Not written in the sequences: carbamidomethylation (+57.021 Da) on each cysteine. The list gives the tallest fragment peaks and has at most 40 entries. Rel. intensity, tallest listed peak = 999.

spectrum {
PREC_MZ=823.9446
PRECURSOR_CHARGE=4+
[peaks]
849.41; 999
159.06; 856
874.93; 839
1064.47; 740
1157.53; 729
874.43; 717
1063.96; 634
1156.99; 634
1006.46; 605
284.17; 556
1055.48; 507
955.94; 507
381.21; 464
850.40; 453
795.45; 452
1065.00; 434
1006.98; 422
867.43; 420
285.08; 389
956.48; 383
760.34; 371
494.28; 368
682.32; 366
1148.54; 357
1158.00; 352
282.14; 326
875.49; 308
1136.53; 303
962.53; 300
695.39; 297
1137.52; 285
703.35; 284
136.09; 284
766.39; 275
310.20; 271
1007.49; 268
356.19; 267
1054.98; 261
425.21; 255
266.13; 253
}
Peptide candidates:
1) APIVISNATIWDTYTQLLRPEDLPTSLHK [0.95]
Modifications: none
Molecular formula: C150H238N38O45
Theoretical neutral mass: 3291.7503 Da
Share of listed intensity explained: 61%
Protein: FAD dependent oxidoreductase (Tery_3278, Q10ZD4)
Organism: Trichodesmium erythraeum
Measured neutral mass: 3291.749 Da
Residues whose order the peaks leave open: A1-I3, S6-N7, T15-L17, L18-R19, P20-D22, P24-L27, H28-K29
Identified fragments: 849.41 = b_9-H2O, 159.06 = W immonium, 874.93 = y_15(2+), 1064.47 = y_18(2+), 1157.53 = y_19(2+), 1006.46 = y_17(2+), 284.17 = y_2, 955.94 = y_16(2+), 381.21 = b_4, 850.40 = b_9-H2O 13C, 795.45 = y_7, 867.43 = b_9, 494.28 = b_5, 682.32 = y_6, 282.14 = b_3, 1136.53 = y_10, 962.53 = b_10-H2O, 695.39 = b_7, 703.35 = y_12(2+), 136.09 = Y immonium, 766.39 = b_8, 1054.98 = y_18-H2O(2+), 266.13 = y_2-H2O

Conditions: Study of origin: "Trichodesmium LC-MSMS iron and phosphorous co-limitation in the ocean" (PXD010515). Organism(s): Trichodesmium erythraeum IMS101. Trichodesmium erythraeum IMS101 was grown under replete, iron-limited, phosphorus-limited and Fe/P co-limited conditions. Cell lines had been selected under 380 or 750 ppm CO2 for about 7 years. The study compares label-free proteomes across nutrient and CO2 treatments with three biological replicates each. Peptides were produced with trypsin as the protease. Instrument: Orbitrap Fusion. Fragments were measured at unit resolution, so match them within 0.5 m/z.